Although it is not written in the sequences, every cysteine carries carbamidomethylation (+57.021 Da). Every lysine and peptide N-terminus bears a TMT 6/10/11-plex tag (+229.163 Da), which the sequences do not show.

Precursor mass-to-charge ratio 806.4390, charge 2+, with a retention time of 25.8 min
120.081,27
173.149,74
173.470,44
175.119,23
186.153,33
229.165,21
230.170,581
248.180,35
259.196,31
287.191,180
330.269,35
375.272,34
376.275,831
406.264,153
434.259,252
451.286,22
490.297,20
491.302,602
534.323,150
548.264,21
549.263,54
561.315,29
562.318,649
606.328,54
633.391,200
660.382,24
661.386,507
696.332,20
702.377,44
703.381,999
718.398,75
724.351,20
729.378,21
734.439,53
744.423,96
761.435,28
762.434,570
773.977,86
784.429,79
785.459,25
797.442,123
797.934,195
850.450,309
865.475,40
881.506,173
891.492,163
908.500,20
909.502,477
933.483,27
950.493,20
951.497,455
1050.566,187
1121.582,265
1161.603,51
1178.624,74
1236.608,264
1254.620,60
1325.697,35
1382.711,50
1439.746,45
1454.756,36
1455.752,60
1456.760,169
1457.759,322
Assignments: 376.28 is y1 +K, 491.30 is y2 +D, 606.33 is y3 +D, 703.38 is y4 +P, 850.45 is y5 +F, 951.50 is y6 +T, 1050.57 is y7 +V, 1178.62 is y8 +Q, 1325.70 is y9 +F, 287.19 is b1 +G, 434.26 is b2 +F, 562.32 is b3 +Q, 661.39 is b4 +V, 762.43 is b5 +T, 909.50 is b6 +F, 1121.58 is b8 +PD, 1236.61 is b9 +D, 933.48 is y6-18, 1161.60 is y8-17, 744.42 is b5-18, 891.49 is b6-18, 259.20 is a1, 406.26 is a2, 534.32 is a3, 633.39 is a4, 734.44 is a5, 881.51 is a6, 797.44 is precursor-18^2, 797.93 is precursor-17^2, 120.08 is Imm-F, 230.17 is whole tag
Likeliest peptide: GFQVTFPDDK [high]
Chemical formula: C69[13C]8H116N14[15N]2O21
From protein: Inhibitor I9 domain-containing protein (CTHT_0030080, G0S3P0)
Location: 40-49
Species: Chaetomium thermophilum
Observed mass: 1610.863 Da

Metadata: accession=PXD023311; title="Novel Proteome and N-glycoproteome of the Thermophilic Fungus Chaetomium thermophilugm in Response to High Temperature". This one is from Thermochaetoides thermophila. Proteolytic enzyme: trypsin. Instrument: Q Exactive Plus, HCD.